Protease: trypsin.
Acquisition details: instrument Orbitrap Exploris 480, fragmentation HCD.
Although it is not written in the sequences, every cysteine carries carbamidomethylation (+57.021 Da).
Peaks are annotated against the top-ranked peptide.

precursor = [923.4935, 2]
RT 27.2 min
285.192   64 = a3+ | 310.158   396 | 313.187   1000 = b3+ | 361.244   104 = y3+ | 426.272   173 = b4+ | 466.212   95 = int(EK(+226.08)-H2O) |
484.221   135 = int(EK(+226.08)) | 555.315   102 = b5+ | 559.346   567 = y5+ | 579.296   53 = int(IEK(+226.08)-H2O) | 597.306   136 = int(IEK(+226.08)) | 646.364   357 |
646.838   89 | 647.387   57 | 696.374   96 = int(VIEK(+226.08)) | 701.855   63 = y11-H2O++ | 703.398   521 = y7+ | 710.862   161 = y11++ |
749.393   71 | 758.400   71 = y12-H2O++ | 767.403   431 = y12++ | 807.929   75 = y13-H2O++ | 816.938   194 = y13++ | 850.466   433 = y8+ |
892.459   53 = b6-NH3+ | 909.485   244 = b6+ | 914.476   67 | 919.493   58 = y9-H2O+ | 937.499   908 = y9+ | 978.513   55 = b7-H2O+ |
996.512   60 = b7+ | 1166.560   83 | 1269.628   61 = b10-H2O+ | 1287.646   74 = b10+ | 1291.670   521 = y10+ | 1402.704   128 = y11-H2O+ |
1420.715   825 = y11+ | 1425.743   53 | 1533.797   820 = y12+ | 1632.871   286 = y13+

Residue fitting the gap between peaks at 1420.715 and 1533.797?
The residue mass of leucine or isoleucine (L/I) is 113.084, which matches the gap of 113.082.

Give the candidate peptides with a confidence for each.
NVVIEK(+226.08)SFGSPTITK
Conf.: good, 90%

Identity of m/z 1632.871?
m/z 1632.871 = y13+; the last 13 residues (VIEKSFGSPTITK), charge 1+.

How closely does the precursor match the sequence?
m/z calculated: 923.4926. Resulting error: +1.0 ppm.

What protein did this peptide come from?
Chaperonin GroEL 2 (groEL2, Q1D2S1), residues 36 to 50 (not unique: other genes encoding it, 1).